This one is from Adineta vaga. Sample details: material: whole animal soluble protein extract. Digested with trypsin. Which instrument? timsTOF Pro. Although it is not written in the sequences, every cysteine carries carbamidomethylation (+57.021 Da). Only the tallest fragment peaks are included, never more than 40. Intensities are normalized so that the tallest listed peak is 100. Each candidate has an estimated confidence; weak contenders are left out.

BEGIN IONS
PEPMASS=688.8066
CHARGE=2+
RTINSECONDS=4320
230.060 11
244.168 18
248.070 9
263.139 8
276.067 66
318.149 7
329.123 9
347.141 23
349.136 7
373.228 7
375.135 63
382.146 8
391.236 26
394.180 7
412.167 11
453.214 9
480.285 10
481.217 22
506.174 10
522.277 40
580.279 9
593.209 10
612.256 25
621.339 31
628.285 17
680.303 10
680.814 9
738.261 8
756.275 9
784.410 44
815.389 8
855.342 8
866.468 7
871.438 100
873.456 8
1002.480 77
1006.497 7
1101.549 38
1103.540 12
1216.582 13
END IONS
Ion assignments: 244.168 y_2; 248.070 a_2; 263.139 int YV; 276.067 b_2; 318.149 int VMS; 347.141 a_3; 373.228 y_3-H2O; 375.135 b_3; 382.146 int MSY; 391.236 y_3; 394.180 int YVM; 481.217 int VMSY; 506.174 b_4; 522.277 y_4; 593.209 b_5; 621.339 y_5; 680.303 p-NH3 2+; 738.261 b_6-H2O; 756.275 b_6; 784.410 y_6; 855.342 b_7; 871.438 y_7; 1002.480 y_8; 1101.549 y_9; 1216.582 y_10
Possible identities:
* CDVMSYVMFPK: 0.99
Modifications: only the fixed ones
Chemical formula: C61H93N13O17S3
Theoretical neutral mass: 1375.5975 Da
Precursor mass error: +0.9 ppm
Share of listed intensity explained: 81%
Bond coverage: 9 of 10
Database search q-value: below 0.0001
Precursor neutral mass: 1375.599 Da
Residues whose order the peaks leave open: P10-K11